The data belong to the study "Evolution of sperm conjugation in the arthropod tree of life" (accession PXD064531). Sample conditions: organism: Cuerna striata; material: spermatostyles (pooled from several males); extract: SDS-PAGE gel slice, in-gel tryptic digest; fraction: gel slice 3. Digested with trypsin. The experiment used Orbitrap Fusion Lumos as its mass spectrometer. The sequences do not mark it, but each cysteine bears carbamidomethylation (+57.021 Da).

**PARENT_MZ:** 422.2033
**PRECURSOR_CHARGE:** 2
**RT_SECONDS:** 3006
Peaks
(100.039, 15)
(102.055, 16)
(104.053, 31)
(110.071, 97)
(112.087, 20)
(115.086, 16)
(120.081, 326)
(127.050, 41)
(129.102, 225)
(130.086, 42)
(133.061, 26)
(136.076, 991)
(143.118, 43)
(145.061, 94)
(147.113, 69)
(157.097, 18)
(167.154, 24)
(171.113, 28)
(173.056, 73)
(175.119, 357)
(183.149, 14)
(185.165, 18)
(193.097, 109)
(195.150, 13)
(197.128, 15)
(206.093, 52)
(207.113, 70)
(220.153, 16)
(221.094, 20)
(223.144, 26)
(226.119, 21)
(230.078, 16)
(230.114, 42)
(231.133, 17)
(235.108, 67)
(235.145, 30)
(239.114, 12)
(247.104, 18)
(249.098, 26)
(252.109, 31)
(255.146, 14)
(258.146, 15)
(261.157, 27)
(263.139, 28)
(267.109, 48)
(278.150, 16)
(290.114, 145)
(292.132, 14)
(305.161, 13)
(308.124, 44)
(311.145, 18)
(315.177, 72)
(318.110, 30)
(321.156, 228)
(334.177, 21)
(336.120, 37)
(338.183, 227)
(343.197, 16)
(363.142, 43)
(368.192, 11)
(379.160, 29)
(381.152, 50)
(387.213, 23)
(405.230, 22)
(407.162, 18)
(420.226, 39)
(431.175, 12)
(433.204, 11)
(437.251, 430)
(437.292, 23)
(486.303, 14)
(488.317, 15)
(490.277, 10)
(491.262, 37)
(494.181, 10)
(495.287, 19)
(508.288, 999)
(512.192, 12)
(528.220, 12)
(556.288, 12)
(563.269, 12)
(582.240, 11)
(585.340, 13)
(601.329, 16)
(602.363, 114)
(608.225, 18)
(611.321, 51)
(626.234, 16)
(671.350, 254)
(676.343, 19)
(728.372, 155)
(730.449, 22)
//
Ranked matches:
- N[+0.9840]GYAVYR (99%)
Calculated monoisotopic mass: 842.3923 Da
Error: -0.3 ppm
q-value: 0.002
Observed mass: 842.392 Da
Order taken from the database: none
Identified fragments: 112.087 (imm(R-NH3)), 136.076 (imm(Y)), 143.118 (AV-CO internal), 145.061 (a2+), 171.113 (AV internal), 173.056 (b2+), 175.119 (y1+), 193.097 (GY-CO internal), 207.113 (YA-CO internal), 221.094 (GY internal), 235.108 (YA internal), 235.145 (VY-CO internal), 263.139 (VY internal), 292.132 (GYA internal), 308.124 (a3+), 318.110 (b3-H2O+), 321.156 (y2-NH3+), 334.177 (YAV internal), 336.120 (b3+), 338.183 (y2+), 420.226 (y3-NH3+), 437.251 (y3+), 490.277 (y4-H2O+), 491.262 (y4-NH3+), 508.288 (y4+), 671.350 (y5+), 728.372 (y6+)